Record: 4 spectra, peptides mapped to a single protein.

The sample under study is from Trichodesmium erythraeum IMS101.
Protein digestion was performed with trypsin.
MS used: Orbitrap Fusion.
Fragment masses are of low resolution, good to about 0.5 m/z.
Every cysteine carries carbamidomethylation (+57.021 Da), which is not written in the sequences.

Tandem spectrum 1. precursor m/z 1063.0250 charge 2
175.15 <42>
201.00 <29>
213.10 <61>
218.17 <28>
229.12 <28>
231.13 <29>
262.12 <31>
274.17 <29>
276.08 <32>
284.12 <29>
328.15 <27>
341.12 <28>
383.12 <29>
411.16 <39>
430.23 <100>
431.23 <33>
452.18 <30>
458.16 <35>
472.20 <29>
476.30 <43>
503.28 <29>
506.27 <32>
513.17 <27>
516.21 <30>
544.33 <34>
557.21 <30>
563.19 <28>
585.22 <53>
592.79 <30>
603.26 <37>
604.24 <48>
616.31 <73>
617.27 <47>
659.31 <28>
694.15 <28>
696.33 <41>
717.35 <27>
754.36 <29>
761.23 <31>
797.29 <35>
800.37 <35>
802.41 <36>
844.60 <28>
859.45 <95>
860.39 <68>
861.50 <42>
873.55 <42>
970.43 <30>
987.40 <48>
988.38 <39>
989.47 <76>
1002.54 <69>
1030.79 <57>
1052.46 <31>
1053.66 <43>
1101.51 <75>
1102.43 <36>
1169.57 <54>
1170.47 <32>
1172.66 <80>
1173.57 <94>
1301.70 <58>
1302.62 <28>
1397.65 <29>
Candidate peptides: {"ATFTQM[+15.9949]QEALEGWLQLSR": "99%"}
Marked peaks: y1 (175.15) | y2 (262.12) | y4 (503.28) | y5 (616.31) | b6 (696.33) | y6 (802.41) | y7 (859.45) | y8-H2O (970.43) | y9 (1101.51) | y9 isotope (1102.43) | y10 (1172.66) | y11 (1301.70) | y11 isotope (1302.62)

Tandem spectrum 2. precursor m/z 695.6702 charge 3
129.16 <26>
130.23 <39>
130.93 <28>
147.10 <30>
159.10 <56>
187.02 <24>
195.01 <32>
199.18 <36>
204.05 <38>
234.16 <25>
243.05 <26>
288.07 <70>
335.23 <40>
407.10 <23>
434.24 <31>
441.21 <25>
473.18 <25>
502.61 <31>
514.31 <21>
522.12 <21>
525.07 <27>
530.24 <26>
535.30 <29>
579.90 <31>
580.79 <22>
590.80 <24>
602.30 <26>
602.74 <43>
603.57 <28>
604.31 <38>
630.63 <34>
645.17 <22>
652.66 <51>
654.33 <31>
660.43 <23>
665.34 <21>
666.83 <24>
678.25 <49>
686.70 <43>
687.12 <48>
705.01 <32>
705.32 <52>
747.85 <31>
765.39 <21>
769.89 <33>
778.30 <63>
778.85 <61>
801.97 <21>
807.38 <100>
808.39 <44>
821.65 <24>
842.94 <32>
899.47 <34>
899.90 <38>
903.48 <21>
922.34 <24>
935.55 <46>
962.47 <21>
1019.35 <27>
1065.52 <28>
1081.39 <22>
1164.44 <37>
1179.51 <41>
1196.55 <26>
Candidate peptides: {"TGELEFTQDEKGNTTVTSK": "99%"}
Marked peaks: y1-H2O (129.16) | y1 (147.10) | b2 (159.10) | y2 (234.16) | b3 (288.07) | y3 (335.23) | y4 (434.24) | b5 (530.24) | y5 (535.30) | y11++ (590.80) | y12++ (654.33) | y13++ (705.32) | y14++ (778.85) | y8 (807.38) | y8 isotope (808.39) | y15++ (842.94) | y16++ (899.90) | y9 (935.55) | y11 (1179.51)

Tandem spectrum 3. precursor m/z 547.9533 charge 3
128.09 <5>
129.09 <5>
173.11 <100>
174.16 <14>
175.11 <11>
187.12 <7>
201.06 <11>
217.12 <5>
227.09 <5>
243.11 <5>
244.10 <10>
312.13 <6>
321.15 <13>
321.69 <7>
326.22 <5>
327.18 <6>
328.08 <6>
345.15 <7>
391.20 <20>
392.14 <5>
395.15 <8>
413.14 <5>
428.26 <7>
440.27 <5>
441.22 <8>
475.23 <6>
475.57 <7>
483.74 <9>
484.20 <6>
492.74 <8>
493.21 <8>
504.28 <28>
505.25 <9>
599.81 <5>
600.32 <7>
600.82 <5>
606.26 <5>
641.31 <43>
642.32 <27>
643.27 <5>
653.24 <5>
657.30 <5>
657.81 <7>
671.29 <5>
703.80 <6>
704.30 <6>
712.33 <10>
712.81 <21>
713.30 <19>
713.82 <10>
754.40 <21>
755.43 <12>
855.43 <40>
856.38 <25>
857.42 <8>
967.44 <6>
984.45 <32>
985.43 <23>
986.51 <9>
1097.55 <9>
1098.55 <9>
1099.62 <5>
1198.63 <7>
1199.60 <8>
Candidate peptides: {"SIQDTLETLHLSER": "99%"}
Marked peaks: a2 (173.11) | y1 (175.11) | b2 (201.06) | b3-NH3 (312.13) | y5++ (321.15) | y3 (391.20) | y3 isotope (392.14) | y7++ (428.26) | y8-H2O++ (483.74) | y4 (504.28) | y4 isotope (505.25) | y10++ (600.32) | y5 (641.31) | y11++ (657.81) | y12-H2O++ (712.33) | y6 (754.40) | y6 isotope (755.43) | y7 (855.43) | y7 isotope (856.38) | y8-NH3 (967.44) | y8 (984.45) | y8 isotope (985.43) | y9 (1097.55) | y10 (1198.63)

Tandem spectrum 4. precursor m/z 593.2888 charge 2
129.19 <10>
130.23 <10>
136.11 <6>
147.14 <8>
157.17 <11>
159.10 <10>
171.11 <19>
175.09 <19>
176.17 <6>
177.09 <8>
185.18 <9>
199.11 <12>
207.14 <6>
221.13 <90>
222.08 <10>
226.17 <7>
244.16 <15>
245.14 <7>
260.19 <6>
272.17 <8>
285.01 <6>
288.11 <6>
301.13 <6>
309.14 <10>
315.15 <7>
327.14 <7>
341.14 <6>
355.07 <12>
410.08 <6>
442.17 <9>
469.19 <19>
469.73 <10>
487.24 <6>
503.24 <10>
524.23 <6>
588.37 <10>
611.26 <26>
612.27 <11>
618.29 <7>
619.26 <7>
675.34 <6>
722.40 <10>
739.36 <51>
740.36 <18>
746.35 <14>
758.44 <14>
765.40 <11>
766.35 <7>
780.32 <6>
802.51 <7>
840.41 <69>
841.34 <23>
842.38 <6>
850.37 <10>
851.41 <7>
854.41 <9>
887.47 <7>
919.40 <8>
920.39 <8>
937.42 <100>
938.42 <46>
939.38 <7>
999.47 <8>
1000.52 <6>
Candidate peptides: {"TFPTQSYWR": "99%"}
Marked peaks: immonium Y (136.11) | y1-H2O (157.17) | immonium W (159.10) | y1 (175.09) | a2 (221.13) | y7++ (469.19) | y3 (524.23) | y4 (611.26) | y4 isotope (612.27) | y5-NH3 (722.40) | y5 (739.36) | y5 isotope (740.36) | y6 (840.41) | y6 isotope (841.34) | y7-H2O (919.40) | y7 (937.42) | y7 isotope (938.42)

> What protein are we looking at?
Uncharacterized protein (Tery_1093, Q116W5).

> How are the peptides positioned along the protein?
SIQDTLETLHLSER (338-351), TGELEFTQDEKGNTTVTSK (470-488), TFPTQSYWR (608-616), ATFTQMQEALEGWLQLSR (1293-1310).

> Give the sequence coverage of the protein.
Residues covered: 60; residues in the protein: 1316; coverage: 5%.